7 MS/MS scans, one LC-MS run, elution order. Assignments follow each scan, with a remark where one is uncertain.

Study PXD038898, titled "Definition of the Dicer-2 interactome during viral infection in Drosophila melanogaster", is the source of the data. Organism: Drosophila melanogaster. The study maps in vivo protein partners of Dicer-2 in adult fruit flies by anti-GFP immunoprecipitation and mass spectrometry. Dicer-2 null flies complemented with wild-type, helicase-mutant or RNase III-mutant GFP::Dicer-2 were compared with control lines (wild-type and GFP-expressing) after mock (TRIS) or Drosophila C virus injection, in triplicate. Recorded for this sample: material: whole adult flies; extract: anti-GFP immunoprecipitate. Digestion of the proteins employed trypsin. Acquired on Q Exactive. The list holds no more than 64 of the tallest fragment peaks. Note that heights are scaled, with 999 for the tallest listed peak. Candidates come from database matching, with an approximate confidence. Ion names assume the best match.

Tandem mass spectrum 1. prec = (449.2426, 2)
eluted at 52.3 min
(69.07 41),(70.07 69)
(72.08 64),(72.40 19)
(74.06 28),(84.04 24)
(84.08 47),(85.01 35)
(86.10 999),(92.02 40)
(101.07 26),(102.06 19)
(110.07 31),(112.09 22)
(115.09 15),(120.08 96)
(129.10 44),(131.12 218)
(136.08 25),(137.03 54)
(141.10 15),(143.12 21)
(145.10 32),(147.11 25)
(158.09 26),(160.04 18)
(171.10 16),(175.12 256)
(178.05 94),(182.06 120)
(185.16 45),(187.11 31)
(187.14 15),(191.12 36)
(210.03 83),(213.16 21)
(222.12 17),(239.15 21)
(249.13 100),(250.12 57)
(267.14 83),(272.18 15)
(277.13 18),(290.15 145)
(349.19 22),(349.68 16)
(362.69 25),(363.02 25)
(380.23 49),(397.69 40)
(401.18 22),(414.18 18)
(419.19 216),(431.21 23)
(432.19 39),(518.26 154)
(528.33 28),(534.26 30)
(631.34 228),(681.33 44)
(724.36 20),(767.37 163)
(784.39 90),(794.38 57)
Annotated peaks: y1 175.12; y2 290.15; y3 419.19; y4 518.26; y5 631.34; y6 784.39; b2 267.14; b3 380.23; y1-NH3 158.09; y3-H2O 401.18; y6-NH3 767.37; b2-H2O 249.13; a2 239.15; int(LV-CO) 185.16; int(LV) 213.16; imm(V) 72.08; imm(E-H2O) 84.04; imm(L/I) 86.10; imm(E) 102.06; imm(H) 110.07; imm(R-NH3) 112.09
Best candidate: IH[Oxidation]LVEDR
Conf.: 0.90
Close rivals: none in contention
Calculated mass: 896.4716 Da | Precursor mass error: -1.0 ppm | Bonds covered: 6 of 6

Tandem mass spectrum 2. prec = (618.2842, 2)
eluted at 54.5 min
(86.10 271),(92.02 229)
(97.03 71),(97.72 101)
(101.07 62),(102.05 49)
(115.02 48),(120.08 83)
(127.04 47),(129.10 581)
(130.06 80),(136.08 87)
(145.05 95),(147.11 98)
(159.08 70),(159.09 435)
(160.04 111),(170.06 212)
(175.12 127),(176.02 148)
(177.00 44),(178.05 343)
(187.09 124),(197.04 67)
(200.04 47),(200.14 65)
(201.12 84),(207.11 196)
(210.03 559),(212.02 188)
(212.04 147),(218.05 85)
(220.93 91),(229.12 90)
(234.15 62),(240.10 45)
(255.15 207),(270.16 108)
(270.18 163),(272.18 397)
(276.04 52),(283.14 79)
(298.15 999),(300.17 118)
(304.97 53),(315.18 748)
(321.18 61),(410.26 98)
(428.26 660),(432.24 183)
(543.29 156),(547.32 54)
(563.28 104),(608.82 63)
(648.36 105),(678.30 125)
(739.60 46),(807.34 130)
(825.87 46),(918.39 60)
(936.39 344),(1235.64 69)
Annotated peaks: y1 147.11; y2 234.15; y3 321.18; y7 563.28; y8 678.30; y9 807.34; y10 936.39; b2 300.17; y1-H2O 129.10; y10-H2O 918.39; a2 272.18; imm(L/I) 86.10; imm(E) 102.05; imm(W) 159.09
Best candidate: WLEEN[Deamidated]GGGASSK
Conf.: 0.90
Close rivals: none in contention
Calculated mass: 1234.5466 Da | Precursor mass error: +5.9 ppm | Bonds covered: 7 of 11

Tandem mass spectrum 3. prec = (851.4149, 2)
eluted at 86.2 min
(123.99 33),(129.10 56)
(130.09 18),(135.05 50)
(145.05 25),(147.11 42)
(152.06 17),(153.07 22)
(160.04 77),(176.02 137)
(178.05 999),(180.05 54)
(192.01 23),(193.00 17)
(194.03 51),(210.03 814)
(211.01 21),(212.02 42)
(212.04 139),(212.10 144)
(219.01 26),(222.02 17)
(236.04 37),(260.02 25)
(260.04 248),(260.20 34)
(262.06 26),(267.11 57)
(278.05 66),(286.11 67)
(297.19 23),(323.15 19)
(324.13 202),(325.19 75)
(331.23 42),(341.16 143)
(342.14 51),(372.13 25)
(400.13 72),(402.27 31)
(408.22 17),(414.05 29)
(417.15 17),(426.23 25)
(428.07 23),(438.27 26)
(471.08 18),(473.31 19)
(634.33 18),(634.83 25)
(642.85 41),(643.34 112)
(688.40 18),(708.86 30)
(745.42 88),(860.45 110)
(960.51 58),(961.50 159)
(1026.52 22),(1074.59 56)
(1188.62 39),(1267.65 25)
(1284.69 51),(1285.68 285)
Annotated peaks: y1 147.11; y2 260.20; y3 331.23; y4 402.27; y5 473.31; y7 688.40; y8 745.42; y9 860.45; y10 961.50; y11 1074.59; y12 1188.62; y13 1285.68; y13++ 643.34; y14++ 708.86; b4 286.11; b5 417.15; y1-H2O 129.10; y1-NH3 130.09; y13-H2O 1267.65; y13-H2O++ 634.33; y13-NH3++ 634.83; b5-NH3 400.13; int(PNI) 325.19; int(PNIT) 426.23
Best candidate: GGNGMPNITN[Deamidated]GNTAAALK
Conf.: 0.99
Close rivals: none in contention
Calculated mass: 1700.8152 Da | Precursor mass error: +0.0 ppm | Bonds covered: 13 of 17

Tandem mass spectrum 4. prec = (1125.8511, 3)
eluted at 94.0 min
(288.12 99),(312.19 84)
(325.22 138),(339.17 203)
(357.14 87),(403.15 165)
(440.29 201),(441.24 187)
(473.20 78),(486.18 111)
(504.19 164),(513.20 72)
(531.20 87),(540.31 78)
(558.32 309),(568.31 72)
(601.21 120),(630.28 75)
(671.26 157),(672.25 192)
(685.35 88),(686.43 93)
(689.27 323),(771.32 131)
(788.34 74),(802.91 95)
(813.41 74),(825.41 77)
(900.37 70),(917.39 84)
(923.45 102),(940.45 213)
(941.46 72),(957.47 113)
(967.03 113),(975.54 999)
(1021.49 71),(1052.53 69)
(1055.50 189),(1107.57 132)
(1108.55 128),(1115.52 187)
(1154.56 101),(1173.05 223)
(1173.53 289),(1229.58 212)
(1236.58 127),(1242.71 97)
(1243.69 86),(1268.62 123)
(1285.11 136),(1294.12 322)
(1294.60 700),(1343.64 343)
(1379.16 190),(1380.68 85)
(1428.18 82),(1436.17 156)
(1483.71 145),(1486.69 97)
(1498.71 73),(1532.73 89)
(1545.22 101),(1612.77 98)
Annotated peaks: y3 312.19; y4 440.29; y9 1055.50; y10 1154.56; y11 1268.62; y13 1483.71; y14 1612.77; y18++ 1021.49; y20++ 1115.52; y21++ 1173.05; y22++ 1229.58; y23++ 1294.12; y24++ 1343.64; y25++ 1379.16; y26++ 1436.17; y27++ 1486.69; b3 288.12; b4 403.15; b5 504.19; b7 689.27; b8 788.34; b9 917.39; y8-NH3 923.45; y23-H2O++ 1285.11; b5-H2O 486.18; b6-NH3 601.21; b7-H2O 671.26; b7-NH3 672.25; b8-NH3 771.32; b9-NH3 900.37; int(KPV) 325.22
Best candidate: SAEDTNAVELDSTEATKESQNVDQEQDKPVP as its M+1 isotope
Conf.: 0.99
Close rivals: none in contention
Calculated mass: 3373.5281 Da | Bonds covered: 17 of 30

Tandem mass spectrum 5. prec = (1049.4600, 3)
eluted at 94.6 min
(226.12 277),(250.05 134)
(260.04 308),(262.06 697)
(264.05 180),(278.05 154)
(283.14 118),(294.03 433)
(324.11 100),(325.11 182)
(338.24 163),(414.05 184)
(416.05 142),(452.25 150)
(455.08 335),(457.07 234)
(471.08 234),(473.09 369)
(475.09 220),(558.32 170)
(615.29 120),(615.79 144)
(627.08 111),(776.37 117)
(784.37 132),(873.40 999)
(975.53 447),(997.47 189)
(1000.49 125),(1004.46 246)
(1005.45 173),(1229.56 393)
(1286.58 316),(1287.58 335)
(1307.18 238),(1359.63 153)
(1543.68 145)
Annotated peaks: y7 776.37; y8 873.40; y9 1004.46; y11 1229.56; y11++ 615.29; y12 1286.58; y15 1543.68; int(AGP) 226.12; int(GPQ) 283.14; y11++ 13C 615.79; y12 13C 1287.58
Best candidate: EVEDEDNKAEDDLVGEAGPQMPENEGTAR as its M+2 isotope
Conf.: 0.60
Close rivals: something unlisted 0.40

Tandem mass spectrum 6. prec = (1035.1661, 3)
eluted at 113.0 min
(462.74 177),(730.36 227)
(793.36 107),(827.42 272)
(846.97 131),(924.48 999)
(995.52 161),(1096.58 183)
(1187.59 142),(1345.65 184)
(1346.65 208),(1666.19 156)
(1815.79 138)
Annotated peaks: y8 827.42; y9 924.48; y9++ 462.74; y10 995.52; y11 1096.58; b13 1345.65; y15-H2O++ 793.36; b13 13C 1346.65
Best candidate: APFGDELPAKGFDPGQDTYTAPPPSGENVK as its M+1 isotope
Conf.: 0.60
Close rivals: something unlisted 0.40

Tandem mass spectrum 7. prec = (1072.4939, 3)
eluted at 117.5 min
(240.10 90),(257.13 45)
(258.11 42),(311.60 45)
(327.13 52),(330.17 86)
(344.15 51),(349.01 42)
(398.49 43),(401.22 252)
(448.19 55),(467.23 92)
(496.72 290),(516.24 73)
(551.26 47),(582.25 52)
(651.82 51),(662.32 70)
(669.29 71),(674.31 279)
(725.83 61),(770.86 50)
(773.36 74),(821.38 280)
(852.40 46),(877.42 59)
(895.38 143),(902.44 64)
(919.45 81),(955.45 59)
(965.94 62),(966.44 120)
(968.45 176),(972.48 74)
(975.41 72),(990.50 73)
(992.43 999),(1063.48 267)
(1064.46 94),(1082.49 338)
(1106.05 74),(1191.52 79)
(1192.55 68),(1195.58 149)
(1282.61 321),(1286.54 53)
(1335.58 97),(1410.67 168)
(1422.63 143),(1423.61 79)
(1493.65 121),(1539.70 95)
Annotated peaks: y3 467.23; y4 582.25; y5 669.29; y7 895.38; y7++ 448.19; y8 992.43; y8++ 496.72; y9 1063.48; y10 1191.52; y12 1335.58; y13 1422.63; y14 1493.65; b5 662.32; b7 877.42; b8 990.50; y8-NH3 975.41; b4-H2O 516.24; b6-NH3 773.36; b8-H2O 972.48; int(EQ-H2O) 240.10; int(QQ) 257.13; int(EQ) 258.11; int(QQS) 344.15
Best candidate: QLYEQQSINSQMASLASGSQAPPESDYER as its M+1 isotope
Conf.: 0.90
Close rivals: none in contention
Calculated mass: 3213.4521 Da | Bonds covered: 13 of 28